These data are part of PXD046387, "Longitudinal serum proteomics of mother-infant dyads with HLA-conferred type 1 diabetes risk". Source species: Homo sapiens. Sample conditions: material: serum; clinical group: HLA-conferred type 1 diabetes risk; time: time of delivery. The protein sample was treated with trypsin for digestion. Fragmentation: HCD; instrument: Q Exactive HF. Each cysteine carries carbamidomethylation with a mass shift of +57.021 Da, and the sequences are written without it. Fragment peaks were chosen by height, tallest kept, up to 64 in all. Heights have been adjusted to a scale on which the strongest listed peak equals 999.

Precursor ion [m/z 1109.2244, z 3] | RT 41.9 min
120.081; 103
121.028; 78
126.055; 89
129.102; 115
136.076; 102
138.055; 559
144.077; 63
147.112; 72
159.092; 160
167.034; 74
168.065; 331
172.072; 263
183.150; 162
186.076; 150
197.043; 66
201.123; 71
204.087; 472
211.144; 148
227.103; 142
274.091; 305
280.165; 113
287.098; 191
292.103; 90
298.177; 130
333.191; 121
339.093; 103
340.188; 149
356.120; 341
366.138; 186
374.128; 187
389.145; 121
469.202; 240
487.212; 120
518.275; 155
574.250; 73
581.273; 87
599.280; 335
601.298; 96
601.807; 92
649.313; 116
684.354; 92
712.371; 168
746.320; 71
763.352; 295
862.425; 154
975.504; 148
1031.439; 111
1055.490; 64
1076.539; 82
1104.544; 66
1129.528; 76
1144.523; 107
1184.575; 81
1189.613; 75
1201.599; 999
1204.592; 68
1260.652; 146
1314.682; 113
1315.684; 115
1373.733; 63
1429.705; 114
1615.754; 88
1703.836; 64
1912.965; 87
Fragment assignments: 147.112: y1 +K, 333.191: y2 +W, 518.275: y4 +GQ, 649.313: y5 +M, 763.352: y6 +N, 862.425: y7 +V, 975.504: y8 +L, 1104.544: y9 +E, 1201.599: y10 +P, 601.298: y10^2, 1314.682: y11 +I, 1429.705: y12 +D, 1912.965: y16, 172.072: b1 +[Carbamyl]-Q, 287.098: b2 +D, 374.128: b3 +S, 487.212: b4 +L, 574.250: b5 +S, 1031.439: b9, 1144.523: b10 +L, 129.102: y1-H2O, 746.320: y6-NH3, 1184.575: y10-NH3, 1260.652: y22-NH3^2, 356.120: b3-H2O, 469.202: b4-H2O, 144.077: a1, 183.150: int LP-CO, 201.123: int SL, 211.144: int LP, 227.103: int PE, 280.165: int PLS-H2O, 298.177: int PLS, 340.188: int IPE, 389.145: int SWD, 599.280: int PLSWD, 159.092: immonium W, 1315.684: y11+i
Candidate: [Carbamyl]-QDSLSSQNQLGVLPLSWDIPELVNMGQWK
Estimated probability: 0.90
Formula: C147H229N39O47S
Mass error: +2.0 ppm
Share of listed intensity explained: 63%
Bond coverage: 19 of 28
From protein: Complement C3 (C3, P01024)
Position in protein: 177-205